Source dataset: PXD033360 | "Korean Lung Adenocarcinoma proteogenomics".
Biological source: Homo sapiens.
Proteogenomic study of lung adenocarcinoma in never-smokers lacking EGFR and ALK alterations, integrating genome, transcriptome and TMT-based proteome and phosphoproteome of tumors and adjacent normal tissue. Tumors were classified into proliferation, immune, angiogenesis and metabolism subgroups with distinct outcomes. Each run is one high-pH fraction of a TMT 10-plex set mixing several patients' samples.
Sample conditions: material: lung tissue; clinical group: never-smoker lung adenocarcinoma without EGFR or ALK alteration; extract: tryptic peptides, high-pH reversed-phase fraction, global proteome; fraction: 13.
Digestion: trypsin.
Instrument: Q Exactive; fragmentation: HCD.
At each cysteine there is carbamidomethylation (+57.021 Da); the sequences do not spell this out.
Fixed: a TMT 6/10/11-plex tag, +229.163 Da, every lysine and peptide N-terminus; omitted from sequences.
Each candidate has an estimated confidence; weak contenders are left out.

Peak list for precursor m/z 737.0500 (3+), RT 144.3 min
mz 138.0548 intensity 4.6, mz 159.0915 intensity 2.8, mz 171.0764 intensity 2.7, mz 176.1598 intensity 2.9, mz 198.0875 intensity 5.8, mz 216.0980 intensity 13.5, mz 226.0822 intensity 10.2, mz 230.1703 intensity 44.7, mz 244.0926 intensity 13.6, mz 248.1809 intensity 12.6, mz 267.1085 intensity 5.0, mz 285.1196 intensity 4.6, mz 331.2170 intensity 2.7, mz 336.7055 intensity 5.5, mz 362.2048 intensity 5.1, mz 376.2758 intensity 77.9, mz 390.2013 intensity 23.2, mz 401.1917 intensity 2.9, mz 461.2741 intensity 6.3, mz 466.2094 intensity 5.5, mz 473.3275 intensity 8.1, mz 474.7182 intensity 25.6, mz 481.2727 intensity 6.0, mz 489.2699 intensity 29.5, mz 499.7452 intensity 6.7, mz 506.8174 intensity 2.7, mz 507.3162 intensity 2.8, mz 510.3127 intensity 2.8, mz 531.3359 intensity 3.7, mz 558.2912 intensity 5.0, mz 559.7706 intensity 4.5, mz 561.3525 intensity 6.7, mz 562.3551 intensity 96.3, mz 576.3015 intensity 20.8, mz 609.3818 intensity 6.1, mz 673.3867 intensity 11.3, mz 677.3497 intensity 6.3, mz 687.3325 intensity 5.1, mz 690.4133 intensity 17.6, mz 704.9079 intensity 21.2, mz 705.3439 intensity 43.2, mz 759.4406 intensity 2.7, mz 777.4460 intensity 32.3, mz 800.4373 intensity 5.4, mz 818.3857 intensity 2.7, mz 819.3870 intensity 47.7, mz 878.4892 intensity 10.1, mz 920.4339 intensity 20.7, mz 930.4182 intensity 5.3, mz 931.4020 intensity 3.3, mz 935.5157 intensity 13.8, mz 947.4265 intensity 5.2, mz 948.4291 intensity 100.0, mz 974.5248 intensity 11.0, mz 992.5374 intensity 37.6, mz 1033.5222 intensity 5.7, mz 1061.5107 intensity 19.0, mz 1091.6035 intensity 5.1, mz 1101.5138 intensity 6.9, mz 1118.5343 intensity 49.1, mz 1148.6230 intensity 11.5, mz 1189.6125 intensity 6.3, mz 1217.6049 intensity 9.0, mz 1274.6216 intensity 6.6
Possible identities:
#1 CVSENELGVGGTSQWK (prob. 0.99)
PTMs: only the fixed ones
Elemental formula: C89[13C]8H155N23[15N]2O31S
Calculated monoisotopic mass: 2208.1251 Da
Mass error: +1.4 ppm
Share of listed intensity explained: 84%
Cleavages seen: 15 of 15
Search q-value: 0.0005
Protein match: Protein transport protein Sec23B (SEC23B, Q15437)
Position in protein: 434-449
Taxon: Homo sapiens
Observed mass: 2208.128 Da
Residues whose order the peaks leave open: none
What each peak is:
mz 138.0548 intensity 4.6 "?", mz 159.0915 intensity 2.8 "W immonium", mz 171.0764 intensity 2.7 "?", mz 176.1598 intensity 2.9 "?", mz 198.0875 intensity 5.8 "internal-SQ-H2O", mz 216.0980 intensity 13.5 "internal-SQ", mz 226.0822 intensity 10.2 "internal-EN-H2O", mz 230.1703 intensity 44.7 "cleaved tag", mz 244.0926 intensity 13.6 "internal-EN", mz 248.1809 intensity 12.6 "?", mz 267.1085 intensity 5.0 "?", mz 285.1196 intensity 4.6 "?", mz 331.2170 intensity 2.7 "?", mz 336.7055 intensity 5.5 "?", mz 362.2048 intensity 5.1 "a1", mz 376.2758 intensity 77.9 "y1", mz 390.2013 intensity 23.2 "b1", mz 401.1917 intensity 2.9 "?", mz 461.2741 intensity 6.3 "a2", mz 466.2094 intensity 5.5 "?", mz 473.3275 intensity 8.1 "?", mz 474.7182 intensity 25.6 "?", mz 481.2727 intensity 6.0 "?", mz 489.2699 intensity 29.5 "b2", mz 499.7452 intensity 6.7 "?", mz 506.8174 intensity 2.7 "?", mz 507.3162 intensity 2.8 "?", mz 510.3127 intensity 2.8 "?", mz 531.3359 intensity 3.7 "?", mz 558.2912 intensity 5.0 "b3-H2O", mz 559.7706 intensity 4.5 "?", mz 561.3525 intensity 6.7 "?", mz 562.3551 intensity 96.3 "y2", mz 576.3015 intensity 20.8 "b3", mz 609.3818 intensity 6.1 "?", mz 673.3867 intensity 11.3 "y3-NH3", mz 677.3497 intensity 6.3 "a4", mz 687.3325 intensity 5.1 "b4-H2O", mz 690.4133 intensity 17.6 "y3", mz 704.9079 intensity 21.2 "?", mz 705.3439 intensity 43.2 "b4", mz 759.4406 intensity 2.7 "y4-H2O", mz 777.4460 intensity 32.3 "y4", mz 800.4373 intensity 5.4 "?", mz 818.3857 intensity 2.7 "?", mz 819.3870 intensity 47.7 "b5", mz 878.4892 intensity 10.1 "y5", mz 920.4339 intensity 20.7 "a6", mz 930.4182 intensity 5.3 "b6-H2O", mz 931.4020 intensity 3.3 "b6-NH3", mz 935.5157 intensity 13.8 "y6", mz 947.4265 intensity 5.2 "?", mz 948.4291 intensity 100.0 "b6", mz 974.5248 intensity 11.0 "y7-H2O", mz 992.5374 intensity 37.6 "y7", mz 1033.5222 intensity 5.7 "a7", mz 1061.5107 intensity 19.0 "b7", mz 1091.6035 intensity 5.1 "y8", mz 1101.5138 intensity 6.9 "b8-NH3", mz 1118.5343 intensity 49.1 "b8", mz 1148.6230 intensity 11.5 "y9", mz 1189.6125 intensity 6.3 "a9", mz 1217.6049 intensity 9.0 "b9", mz 1274.6216 intensity 6.6 "b10"